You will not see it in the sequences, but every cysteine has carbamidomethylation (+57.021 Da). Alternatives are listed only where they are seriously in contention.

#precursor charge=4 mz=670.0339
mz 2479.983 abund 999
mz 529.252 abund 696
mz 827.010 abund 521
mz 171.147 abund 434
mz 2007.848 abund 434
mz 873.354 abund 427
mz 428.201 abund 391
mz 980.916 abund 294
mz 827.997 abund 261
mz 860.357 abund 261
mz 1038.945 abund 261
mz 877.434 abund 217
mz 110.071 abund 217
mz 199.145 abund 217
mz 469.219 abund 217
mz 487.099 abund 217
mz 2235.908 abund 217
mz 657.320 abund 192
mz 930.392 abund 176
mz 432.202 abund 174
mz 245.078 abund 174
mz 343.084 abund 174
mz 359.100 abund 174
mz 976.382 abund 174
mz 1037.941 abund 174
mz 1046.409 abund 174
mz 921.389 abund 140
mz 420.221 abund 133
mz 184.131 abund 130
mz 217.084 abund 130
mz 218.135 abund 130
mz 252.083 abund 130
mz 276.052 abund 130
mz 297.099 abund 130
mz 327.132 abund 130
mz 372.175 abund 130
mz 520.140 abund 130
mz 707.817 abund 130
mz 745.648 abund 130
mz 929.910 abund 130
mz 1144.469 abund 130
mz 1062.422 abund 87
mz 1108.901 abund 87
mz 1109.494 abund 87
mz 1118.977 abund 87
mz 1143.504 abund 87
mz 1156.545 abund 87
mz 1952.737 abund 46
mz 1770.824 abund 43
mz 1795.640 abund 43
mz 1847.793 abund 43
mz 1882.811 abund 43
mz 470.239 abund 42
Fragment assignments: y3 432.20, y4 529.25, y5 657.32, y9 1143.50, y11^2 707.82, y14^2 873.35, y15^2 929.91, y17^2 1037.94, y18^3 745.65, y20^3 827.01, b2 199.15, y7-17 860.36, y15-17^2 921.39, a2 171.15, DECD internal 520.14, immonium H 110.07
What it could be:
- VVDECDTLNGCDREHGYQPPCR, 90%
Modified residues: only the fixed ones
Monoisotopic mass: 2676.1115 Da
Explained intensity: 38%
Bonds covered: 10 of 21
Precursor neutral mass: 2676.106 Da
Order not fixed by the main ion series: D3-E4, D6-T7, N9-C11, D12-R13, E14-Y17, P20-R22

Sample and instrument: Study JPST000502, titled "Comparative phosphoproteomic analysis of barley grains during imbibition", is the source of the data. Experimental condition: organism: Hordeum vulgare; strain: Golden Promise; material: embryo; extract: phosphopeptide enrichment (HAMMOC, titania). The sample was digested using trypsin. What were the spectra measured on? TripleTOF 5600.